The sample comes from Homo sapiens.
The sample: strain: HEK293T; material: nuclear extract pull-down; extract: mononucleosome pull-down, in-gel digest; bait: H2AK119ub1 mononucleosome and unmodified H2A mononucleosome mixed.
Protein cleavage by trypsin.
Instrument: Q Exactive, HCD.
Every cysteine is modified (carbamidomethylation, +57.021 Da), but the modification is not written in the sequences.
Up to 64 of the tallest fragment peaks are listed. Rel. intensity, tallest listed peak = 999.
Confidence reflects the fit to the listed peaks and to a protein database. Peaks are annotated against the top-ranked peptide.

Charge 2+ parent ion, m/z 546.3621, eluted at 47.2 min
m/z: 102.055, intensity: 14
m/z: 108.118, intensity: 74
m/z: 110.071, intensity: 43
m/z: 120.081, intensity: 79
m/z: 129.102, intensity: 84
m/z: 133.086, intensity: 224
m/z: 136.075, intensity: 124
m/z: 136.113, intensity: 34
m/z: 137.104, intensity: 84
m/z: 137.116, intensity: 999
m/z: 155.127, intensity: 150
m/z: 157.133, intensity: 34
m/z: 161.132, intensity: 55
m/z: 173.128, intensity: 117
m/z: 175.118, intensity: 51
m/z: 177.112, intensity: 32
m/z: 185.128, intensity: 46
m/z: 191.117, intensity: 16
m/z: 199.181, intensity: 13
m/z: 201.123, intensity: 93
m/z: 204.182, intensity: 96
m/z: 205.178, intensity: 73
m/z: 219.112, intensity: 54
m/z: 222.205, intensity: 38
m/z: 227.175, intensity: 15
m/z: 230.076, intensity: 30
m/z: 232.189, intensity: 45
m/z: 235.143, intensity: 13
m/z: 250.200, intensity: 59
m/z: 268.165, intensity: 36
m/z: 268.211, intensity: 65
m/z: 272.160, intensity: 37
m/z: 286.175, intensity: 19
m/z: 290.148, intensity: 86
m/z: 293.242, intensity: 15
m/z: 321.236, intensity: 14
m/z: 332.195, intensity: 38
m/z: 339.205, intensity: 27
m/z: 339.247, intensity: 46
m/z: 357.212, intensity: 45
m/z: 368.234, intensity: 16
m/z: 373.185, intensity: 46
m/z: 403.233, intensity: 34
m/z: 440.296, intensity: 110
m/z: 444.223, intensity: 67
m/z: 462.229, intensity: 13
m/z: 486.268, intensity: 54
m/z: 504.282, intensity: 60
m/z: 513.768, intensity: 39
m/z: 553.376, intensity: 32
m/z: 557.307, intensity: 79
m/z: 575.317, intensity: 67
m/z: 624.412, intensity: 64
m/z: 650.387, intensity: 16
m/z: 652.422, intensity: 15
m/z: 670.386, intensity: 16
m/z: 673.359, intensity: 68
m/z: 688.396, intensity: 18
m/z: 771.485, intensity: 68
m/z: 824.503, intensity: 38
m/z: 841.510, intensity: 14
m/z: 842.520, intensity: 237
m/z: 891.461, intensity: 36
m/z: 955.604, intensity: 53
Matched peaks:
  155.127 y1
  268.211 y2
  339.247 y3
  440.296 y4
  553.376 y5
  624.412 y6
  771.485 y7
  842.520 y8
  955.604 y9
  250.200 b2
  321.236 b3
  652.422 b6
  824.503 b8
  137.116 y1-H2O
  232.189 b2-H2O
  368.234 b7-H2O++
  222.205 a2
  293.242 a3
  268.165 internal-AIT-H2O
  286.175 internal-AIT
  290.148 internal-AFA
  332.195 internal-IAF
  357.212 internal-AITA
  403.233 internal-IAFA
  120.081 imm F
Sequence: K(+8)IAFAITAIK(+8) (0.99)
Elemental formula: C40[13C]12H90N8[15N]4O12; Precursor error: +1.0 ppm; Matched intensity: 54%; Bond coverage: 9 of 9; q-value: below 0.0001; Measured neutral mass: 1090.710 Da; Order taken from the database: none